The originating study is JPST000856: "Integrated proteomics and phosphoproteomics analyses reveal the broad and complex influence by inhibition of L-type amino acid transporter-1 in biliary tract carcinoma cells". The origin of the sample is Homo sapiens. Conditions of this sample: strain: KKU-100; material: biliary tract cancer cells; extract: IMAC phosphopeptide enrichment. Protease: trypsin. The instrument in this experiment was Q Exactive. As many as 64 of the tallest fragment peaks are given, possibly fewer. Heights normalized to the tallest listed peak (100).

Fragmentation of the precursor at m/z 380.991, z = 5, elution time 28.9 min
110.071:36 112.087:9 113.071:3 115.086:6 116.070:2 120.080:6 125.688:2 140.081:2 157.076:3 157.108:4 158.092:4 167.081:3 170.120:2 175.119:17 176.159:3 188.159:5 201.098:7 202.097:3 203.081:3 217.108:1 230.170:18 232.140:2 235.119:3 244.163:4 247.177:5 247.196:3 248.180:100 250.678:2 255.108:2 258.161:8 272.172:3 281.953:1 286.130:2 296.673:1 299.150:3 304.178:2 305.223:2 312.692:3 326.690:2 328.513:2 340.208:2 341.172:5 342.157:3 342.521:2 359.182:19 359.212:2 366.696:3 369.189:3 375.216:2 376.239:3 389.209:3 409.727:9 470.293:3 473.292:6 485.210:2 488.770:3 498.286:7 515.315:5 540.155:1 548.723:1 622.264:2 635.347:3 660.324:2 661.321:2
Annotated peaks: none made
Matches: unassigned
Precursor neutral mass: 1899.919 Da